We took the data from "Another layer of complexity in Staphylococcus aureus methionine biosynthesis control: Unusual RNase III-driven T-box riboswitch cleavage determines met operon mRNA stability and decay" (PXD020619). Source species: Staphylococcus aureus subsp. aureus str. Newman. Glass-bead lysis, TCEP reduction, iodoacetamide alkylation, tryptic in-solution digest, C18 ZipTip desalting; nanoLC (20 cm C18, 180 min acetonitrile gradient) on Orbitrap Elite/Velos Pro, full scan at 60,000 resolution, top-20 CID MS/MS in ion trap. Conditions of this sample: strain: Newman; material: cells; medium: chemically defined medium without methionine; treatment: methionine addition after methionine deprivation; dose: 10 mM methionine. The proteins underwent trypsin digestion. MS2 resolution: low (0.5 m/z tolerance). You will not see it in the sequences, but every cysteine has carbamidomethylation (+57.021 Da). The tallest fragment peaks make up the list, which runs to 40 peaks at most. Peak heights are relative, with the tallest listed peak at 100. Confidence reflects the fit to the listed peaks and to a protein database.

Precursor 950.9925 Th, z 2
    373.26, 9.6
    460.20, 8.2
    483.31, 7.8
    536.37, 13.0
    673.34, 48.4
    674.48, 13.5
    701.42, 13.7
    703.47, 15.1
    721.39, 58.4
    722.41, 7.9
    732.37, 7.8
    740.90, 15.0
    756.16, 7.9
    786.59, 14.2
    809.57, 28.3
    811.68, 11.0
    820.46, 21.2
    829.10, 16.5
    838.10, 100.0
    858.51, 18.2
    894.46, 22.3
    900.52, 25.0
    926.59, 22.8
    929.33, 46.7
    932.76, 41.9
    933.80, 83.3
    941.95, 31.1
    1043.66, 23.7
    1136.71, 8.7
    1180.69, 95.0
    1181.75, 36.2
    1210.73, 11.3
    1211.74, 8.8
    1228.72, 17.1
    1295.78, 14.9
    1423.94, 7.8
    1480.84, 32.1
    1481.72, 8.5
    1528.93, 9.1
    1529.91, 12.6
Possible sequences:
1) LIGHGQDHVGTLHYTPR: 0.99
Mods: none
Elemental formula: C84H129N27O24
Explained intensity: 71%
Protein: ATP-dependent Clp protease ATP-binding subunit ClpC (clpC, Q99W78)
Taxon: Staphylococcus aureus
Residues the ladder does not order: V9-T11, T15-R17
Peak labels: 838.10: y15++, 1180.69: y10, 721.39: b7, 673.34: y5, 1181.75: y10 M+1, 1480.84: y13, 941.95: p-H2O++, 809.57: y14++, 1043.66: y9, 926.59: y8-H2O, 894.46: y16++, 858.51: b8, 1228.72: b12, 829.10: y15-H2O++, 703.47: b7-H2O, 740.90: y13++, 1295.78: y11, 786.59: y6, 674.48: y5 M+1, 536.37: y4, 1210.73: b12-H2O, 373.26: y3, 1528.93: b14, 1481.72: y13 M+1, 460.20: b5-H2O, 722.41: b7 M+1, 756.16: b14-H2O++, 1423.94: y12